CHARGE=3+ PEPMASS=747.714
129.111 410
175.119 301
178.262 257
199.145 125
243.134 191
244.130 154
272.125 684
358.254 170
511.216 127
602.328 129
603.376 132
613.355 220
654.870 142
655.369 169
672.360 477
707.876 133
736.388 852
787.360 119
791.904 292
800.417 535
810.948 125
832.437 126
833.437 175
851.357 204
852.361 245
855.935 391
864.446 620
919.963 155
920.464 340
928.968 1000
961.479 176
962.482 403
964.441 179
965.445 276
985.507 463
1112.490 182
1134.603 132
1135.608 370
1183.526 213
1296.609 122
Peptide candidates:
- DGVIEQQGAPLELYDRPANR, probability 0.90
PTMs: none
Cleavages seen: 9 of 19
Protein match: Probable sugar ABC transporter, ATP-binding protein (RHE_PB00112, Q2K235)
Species: Rhizobium etli
Observed mass: 2240.120 Da
Residues the ladder does not order: D1-V3, P10-D15, R16-N19
Peak labels: {"y1": 175.119, "IE internal": 243.134, "a3": 244.130, "b3": 272.125, "y5": 613.355, "y11(2+)": 672.360, "y12(2+)": 707.876, "y13(2+)": 736.388, "y14-NH3(2+)": 791.904, "y14(2+)": 800.417, "y15-NH3(2+)": 855.935, "y15(2+)": 864.446, "y16-H2O(2+)": 919.963, "y16(2+)": 928.968, "y17(2+)": 985.507}

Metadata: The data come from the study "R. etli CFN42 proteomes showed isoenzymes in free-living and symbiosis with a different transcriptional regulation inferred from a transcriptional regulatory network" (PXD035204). The sample derives from Rhizobium etli CFN 42. Conditions of this sample: strain: CFN42; material: free-living cells; setting: free-living culture; time: 6 h growth; medium: minimal medium with ammonium chloride and succinate. The protease here was trypsin. How were the spectra acquired? On LTQ, using HCD.